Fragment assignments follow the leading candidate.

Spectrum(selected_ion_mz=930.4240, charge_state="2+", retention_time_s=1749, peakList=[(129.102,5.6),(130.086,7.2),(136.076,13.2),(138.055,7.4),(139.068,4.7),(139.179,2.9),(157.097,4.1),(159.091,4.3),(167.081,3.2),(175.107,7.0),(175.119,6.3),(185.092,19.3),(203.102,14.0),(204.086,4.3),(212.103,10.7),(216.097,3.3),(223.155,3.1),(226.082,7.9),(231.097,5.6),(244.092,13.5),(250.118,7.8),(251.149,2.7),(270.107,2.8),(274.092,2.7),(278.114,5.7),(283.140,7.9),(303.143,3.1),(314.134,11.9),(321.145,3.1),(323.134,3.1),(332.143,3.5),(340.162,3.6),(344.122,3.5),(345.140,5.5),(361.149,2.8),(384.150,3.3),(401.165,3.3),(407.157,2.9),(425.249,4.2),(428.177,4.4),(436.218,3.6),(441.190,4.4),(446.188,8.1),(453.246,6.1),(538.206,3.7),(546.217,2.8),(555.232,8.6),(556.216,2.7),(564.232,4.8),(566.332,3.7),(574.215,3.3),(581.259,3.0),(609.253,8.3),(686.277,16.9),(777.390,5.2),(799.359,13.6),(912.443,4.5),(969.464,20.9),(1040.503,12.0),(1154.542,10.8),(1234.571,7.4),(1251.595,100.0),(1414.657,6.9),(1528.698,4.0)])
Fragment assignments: 175.119 -> y1 | 441.190 -> y3 | 555.232 -> y4 | 686.277 -> y5 | 799.359 -> y6 | 912.443 -> y7 | 969.464 -> y8 | 1040.503 -> y9 | 1154.542 -> y10 | 1251.595 -> y11 | 1414.657 -> y12 | 1528.698 -> y13 | 203.102 -> b2 | 332.143 -> b3 | 446.188 -> b4 | 609.253 -> b5 | 538.206 -> y4-NH3 | 1234.571 -> y11-NH3 | 185.092 -> b2-H2O | 314.134 -> b3-H2O | 428.177 -> b4-H2O | 175.107 -> a2 | 581.259 -> a5 | 212.103 -> int. PN | 216.097 -> int. EN-CO | 226.082 -> int. EN-H2O | 231.097 -> int. TE | 244.092 -> int. EN | 250.118 -> int. NY-CO | 278.114 -> int. NY | 283.140 -> int. PNA | 340.162 -> int. PNAG | 345.140 -> int. TEN | 407.157 -> int. ENY | 453.246 -> int. PNAGL | 566.332 -> int. PNAGLI | 136.076 -> imm. Y
Leading candidate: TTENYPNAGLIMNYCR
ID confidence: very high
Modifications: none
Precursor mass error: -0.4 ppm
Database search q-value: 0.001
Protein match: Apolipoprotein(a) (LPA, P08519)
Residues: 63-78
Species: Homo sapiens
Order not fixed by the main ion series: Y14-C15

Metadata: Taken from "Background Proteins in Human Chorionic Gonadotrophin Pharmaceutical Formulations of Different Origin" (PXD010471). Material from Homo sapiens was analysed. The study surveys proteins other than human chorionic gonadotrophin in commercial hCG pharmaceutical formulations. Several batches of urine-derived products and one recombinant product were digested and analysed by shotgun proteomics to identify contaminating urinary proteins. The digestion used trypsin. MS2 spectra: HCD, acquired on Q Exactive.